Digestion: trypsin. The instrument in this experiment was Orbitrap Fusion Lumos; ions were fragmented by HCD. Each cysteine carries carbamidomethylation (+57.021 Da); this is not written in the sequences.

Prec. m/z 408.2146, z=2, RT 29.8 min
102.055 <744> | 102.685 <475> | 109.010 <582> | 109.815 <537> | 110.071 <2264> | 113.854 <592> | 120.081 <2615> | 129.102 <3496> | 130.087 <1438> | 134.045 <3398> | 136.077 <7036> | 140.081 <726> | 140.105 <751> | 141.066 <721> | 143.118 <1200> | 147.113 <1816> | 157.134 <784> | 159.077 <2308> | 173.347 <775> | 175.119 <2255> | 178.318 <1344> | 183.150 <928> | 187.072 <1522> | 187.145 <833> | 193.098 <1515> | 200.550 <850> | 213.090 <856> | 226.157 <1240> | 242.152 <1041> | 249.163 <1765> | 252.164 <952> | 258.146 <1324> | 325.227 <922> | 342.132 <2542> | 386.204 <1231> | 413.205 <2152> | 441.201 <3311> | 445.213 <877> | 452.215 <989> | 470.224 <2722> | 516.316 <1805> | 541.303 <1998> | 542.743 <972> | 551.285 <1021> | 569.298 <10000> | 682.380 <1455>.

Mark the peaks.
immonium E	102.055
y(1)	134.045
b(2)	226.157
internal PED	342.132
internal PEDV	441.201
b(4)-18	452.215
b(4)	470.224
a(5)	541.303
b(5)-18	551.285
b(5)	569.298
b(6)	682.380

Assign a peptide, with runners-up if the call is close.
  KPEDVLD (90%)

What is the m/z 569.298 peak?
The ion observed at m/z 569.298 is b(5). It represents the first 5 residues (KPEDV), charge 1+.

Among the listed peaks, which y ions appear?
y1.

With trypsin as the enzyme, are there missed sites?
It has none.

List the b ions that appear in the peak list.
b2, b4, b5 and b6.